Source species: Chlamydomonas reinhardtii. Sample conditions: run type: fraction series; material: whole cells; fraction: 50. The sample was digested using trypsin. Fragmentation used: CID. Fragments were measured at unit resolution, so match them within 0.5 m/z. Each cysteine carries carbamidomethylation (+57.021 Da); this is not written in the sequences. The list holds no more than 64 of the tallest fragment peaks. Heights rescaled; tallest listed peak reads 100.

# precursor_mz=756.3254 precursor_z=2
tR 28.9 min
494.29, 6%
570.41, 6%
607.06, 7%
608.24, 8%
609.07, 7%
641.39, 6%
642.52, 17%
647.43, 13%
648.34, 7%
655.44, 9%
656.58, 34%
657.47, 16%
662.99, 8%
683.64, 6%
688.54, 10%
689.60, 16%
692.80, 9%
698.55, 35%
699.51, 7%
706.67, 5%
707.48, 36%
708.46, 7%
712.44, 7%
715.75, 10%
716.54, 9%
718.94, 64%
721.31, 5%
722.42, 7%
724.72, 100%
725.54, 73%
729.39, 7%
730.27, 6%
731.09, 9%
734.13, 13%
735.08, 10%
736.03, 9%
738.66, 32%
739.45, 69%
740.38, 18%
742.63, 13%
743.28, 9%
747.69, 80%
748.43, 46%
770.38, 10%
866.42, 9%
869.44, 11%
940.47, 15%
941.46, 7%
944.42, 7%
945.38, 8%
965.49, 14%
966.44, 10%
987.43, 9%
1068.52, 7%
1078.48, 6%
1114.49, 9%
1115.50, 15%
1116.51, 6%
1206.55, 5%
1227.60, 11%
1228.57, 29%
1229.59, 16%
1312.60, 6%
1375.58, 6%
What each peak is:
655.44	y5
1114.49	y9
1227.60	y10 +L
747.69	precursor-H2O^2
Best match: HM[Oxidation]LGLCESNFCK 90%
Chemical formula: C62H98N18O20S3
Calculated monoisotopic mass: 1510.6367 Da
Error: -0.3 ppm
Explained intensity: 10%
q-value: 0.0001
Organism: Chlamydomonas reinhardtii
Order taken from the database: H1-M2, G4-E7, S8-K12